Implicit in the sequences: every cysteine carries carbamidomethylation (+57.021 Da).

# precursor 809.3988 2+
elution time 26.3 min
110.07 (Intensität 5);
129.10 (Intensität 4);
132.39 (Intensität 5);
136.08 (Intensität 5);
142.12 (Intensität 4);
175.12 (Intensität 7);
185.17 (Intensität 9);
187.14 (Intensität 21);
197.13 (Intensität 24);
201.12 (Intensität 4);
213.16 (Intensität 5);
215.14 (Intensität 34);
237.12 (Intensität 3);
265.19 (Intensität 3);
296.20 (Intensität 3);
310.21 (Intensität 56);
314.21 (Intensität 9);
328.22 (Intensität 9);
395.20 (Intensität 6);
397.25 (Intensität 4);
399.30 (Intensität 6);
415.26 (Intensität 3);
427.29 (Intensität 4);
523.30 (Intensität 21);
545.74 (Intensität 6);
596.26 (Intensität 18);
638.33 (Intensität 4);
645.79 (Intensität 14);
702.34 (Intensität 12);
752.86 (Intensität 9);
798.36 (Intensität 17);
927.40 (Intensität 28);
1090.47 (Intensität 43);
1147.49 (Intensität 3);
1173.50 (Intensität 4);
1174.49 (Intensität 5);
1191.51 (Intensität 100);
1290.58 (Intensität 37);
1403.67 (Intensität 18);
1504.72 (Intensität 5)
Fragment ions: 175.12 y(1) +R; 395.20 y(3) +GY; 523.30 y(4) +K; 638.33 y(5) +D; 798.36 y(6) +C; 927.40 y(7) +E; 1090.47 y(8) +Y; 545.74 y(8)++; 1191.51 y(9) +T; 596.26 y(9)++; 1290.58 y(10) +V; 645.79 y(10)++; 1403.67 y(11) +L; 702.34 y(11)++; 1504.72 y(12) +T; 752.86 y(12)++; 215.14 b(2) +IT; 328.22 b(3) +L; 427.29 b(4) +V; 1173.50 y(9)-H2O; 1174.49 y(9)-NH3; 197.13 b(2)-H2O; 310.21 b(3)-H2O; 187.14 a(2); 399.30 a(4); 185.17 internal-LV-CO; 201.12 internal-VT; 213.16 internal-LV; 296.20 internal-TLV-H2O; 314.21 internal-TLV; 415.26 internal-TLVT; 136.08 imm Y
Proposed sequence: ITLVTYECDKGYR (prob. 99%)
Modified residues: only the fixed ones; Chemical formula: C71H112N18O23S; Calculated mass: 1616.7868 Da

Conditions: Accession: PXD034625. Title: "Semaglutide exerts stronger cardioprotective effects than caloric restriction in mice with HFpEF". Derived from Mus musculus. Conditions of this sample: material: blood plasma. Proteins were subjected to digestion with trypsin. Frag. method: HCD.